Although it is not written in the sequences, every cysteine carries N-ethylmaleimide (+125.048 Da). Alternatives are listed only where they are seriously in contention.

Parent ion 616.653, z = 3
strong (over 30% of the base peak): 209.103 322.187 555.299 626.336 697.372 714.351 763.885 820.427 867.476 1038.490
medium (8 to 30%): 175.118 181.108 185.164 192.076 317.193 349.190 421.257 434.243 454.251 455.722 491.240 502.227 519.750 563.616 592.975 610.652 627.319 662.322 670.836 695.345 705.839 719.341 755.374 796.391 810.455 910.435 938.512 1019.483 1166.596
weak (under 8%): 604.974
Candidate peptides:
1. AHLVSSSGGNAGLAATHAAR, 99%
PTMs: none; Cleavages seen: 17 of 19; Precursor neutral mass: 1846.937 Da; Order not shown by the fragments: none
What each peak is:
y1 175.118
a2 181.108
b2 209.103
y3 317.193
b3 322.187
y7++ 349.190
b4 421.257
y9++ 434.243
y4 454.251
b10++ 455.722
b11++ 491.240
b12++ 519.750
y5 555.299
y19+++ 592.975
prec-H2O+++ 610.652
y6 626.336
y14++ 627.319
y15-NH3++ 662.322
y15++ 670.836
y7 697.372
y16-NH3++ 705.839
y16++ 714.351
y17-NH3++ 755.374
y17++ 763.885
b9 796.391
y8 810.455
y18++ 820.427
y9 867.476
b10 910.435
y10 938.512
b12 1038.490
y13 1166.596

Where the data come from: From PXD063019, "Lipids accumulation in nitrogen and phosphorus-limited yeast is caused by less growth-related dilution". The study covers Yarrowia lipolytica and Rhodotorula toruloides. Sample conditions: strain: IFO0880; material: cells; method: label-free data-dependent acquisition, Orbitrap Fusion Lumos. Protein digestion was performed with trypsin. Ion dissociation was performed by HCD.